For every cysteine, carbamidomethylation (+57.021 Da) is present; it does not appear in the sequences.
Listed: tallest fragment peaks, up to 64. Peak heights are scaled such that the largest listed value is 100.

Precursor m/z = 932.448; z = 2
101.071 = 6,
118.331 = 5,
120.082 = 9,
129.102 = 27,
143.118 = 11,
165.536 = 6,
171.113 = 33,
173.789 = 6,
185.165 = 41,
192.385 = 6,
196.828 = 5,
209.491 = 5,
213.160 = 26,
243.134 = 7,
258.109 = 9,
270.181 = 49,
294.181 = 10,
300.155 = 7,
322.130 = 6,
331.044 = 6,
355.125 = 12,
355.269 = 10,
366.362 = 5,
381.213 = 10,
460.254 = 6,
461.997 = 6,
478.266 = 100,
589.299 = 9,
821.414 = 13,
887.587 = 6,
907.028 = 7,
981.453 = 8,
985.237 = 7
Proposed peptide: LVGLEQDQCSQQPSFK
P(correct): 90%
Modified residues: only the fixed ones; Monoisotopic mass: 1862.8833 Da; Intensity explained: 79%; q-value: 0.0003; Source protein: Specifically androgen-regulated gene protein (Sarg, Q8BI29); Location: 552-567; Protein's organism: Mus musculus; Residues whose order the peaks leave open: L1-V2, L4-Q8, S10-Q12, F15-K16
Identified fragments: Q immonium 101.071; F immonium 120.082; y1-H2O 129.102; int(GL-CO) 143.118; int(GL) 171.113; a2 185.165; b2 213.160; int(LE) 243.134; int(EQ) 258.109; b3 270.181; y2 294.181; int(GLE) 300.155; y3 381.213; y4-H2O 460.254; y4 478.266; y5-NH3 589.299; y7 821.414; y8 981.453

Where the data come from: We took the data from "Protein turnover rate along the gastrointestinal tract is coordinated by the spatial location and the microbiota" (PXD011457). The sample comes from Mus musculus. Conditions of this sample: fraction: SAX fraction pH 11. The protease used was trypsin. Precursor fragmentation: HCD.